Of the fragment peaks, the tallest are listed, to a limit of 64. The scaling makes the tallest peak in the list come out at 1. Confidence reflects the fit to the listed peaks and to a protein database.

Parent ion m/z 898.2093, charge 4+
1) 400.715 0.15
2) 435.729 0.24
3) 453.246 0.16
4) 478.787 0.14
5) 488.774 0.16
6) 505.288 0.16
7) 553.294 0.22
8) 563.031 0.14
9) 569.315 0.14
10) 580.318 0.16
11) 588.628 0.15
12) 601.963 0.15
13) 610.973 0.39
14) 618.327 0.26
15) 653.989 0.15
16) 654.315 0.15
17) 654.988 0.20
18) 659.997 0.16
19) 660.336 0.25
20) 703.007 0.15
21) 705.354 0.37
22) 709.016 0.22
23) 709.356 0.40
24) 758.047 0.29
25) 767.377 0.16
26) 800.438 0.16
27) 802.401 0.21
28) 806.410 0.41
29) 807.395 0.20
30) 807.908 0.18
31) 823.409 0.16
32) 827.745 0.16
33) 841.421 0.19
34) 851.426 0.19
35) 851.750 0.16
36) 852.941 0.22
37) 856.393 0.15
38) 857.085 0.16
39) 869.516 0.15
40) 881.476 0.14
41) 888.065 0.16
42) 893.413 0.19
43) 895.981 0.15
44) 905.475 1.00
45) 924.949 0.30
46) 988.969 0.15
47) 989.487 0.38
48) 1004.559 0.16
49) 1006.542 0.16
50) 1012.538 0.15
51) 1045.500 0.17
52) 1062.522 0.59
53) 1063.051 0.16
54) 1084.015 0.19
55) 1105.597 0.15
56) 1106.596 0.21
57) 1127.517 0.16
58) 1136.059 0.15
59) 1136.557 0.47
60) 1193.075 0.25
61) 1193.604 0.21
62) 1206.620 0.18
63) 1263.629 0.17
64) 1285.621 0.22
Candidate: HTKPGLLSMANAGPNTNGSQFFITTVVTSWLDGK
Conf.: 0.90
Modifications: none
Calculated monoisotopic mass: 3588.8035 Da
Mass error: +1.3 ppm
Intensity explained: 33%
Backbone bonds with an ion: 12 of 33
Peak assignments:
1) 400.715 0.15 (?)
2) 435.729 0.24 (?)
3) 453.246 0.16 (y8++)
4) 478.787 0.14 (?)
5) 488.774 0.16 (?)
6) 505.288 0.16 (?)
7) 553.294 0.22 (y10++)
8) 563.031 0.14 (?)
9) 569.315 0.14 (?)
10) 580.318 0.16 (?)
11) 588.628 0.15 (?)
12) 601.963 0.15 (?)
13) 610.973 0.39 (?)
14) 618.327 0.26 (y5)
15) 653.989 0.15 (?)
16) 654.315 0.15 (?)
17) 654.988 0.20 (?)
18) 659.997 0.16 (?)
19) 660.336 0.25 (?)
20) 703.007 0.15 (?)
21) 705.354 0.37 (y6)
22) 709.016 0.22 (?)
23) 709.356 0.40 (?)
24) 758.047 0.29 (?)
25) 767.377 0.16 (?)
26) 800.438 0.16 (?)
27) 802.401 0.21 (?)
28) 806.410 0.41 (y7)
29) 807.395 0.20 (?)
30) 807.908 0.18 (?)
31) 823.409 0.16 (?)
32) 827.745 0.16 (?)
33) 841.421 0.19 (?)
34) 851.426 0.19 (?)
35) 851.750 0.16 (?)
36) 852.941 0.22 (b17++)
37) 856.393 0.15 (?)
38) 857.085 0.16 (?)
39) 869.516 0.15 (?)
40) 881.476 0.14 (?)
41) 888.065 0.16 (?)
42) 893.413 0.19 (?)
43) 895.981 0.15 (?)
44) 905.475 1.00 (y8)
45) 924.949 0.30 (b19++)
46) 988.969 0.15 (b20++)
47) 989.487 0.38 (?)
48) 1004.559 0.16 (y9)
49) 1006.542 0.16 (?)
50) 1012.538 0.15 (?)
51) 1045.500 0.17 (?)
52) 1062.522 0.59 (b21++)
53) 1063.051 0.16 (?)
54) 1084.015 0.19 (?)
55) 1105.597 0.15 (y10)
56) 1106.596 0.21 (y10 iso1)
57) 1127.517 0.16 (b22-NH3++)
58) 1136.059 0.15 (b22++)
59) 1136.557 0.47 (?)
60) 1193.075 0.25 (?)
61) 1193.604 0.21 (?)
62) 1206.620 0.18 (y11)
63) 1263.629 0.17 (?)
64) 1285.621 0.22 (?)

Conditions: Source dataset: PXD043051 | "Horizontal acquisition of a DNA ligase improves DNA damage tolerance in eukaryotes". Sample from Adineta vaga. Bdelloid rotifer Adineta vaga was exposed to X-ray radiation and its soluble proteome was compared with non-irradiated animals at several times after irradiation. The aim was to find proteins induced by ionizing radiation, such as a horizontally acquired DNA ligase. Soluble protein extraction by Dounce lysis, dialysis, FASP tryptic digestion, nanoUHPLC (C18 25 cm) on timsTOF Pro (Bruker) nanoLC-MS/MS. Experimental condition: material: whole animal soluble protein extract. Peptides were produced with trypsin as the protease. Mass spectrometer used: timsTOF Pro.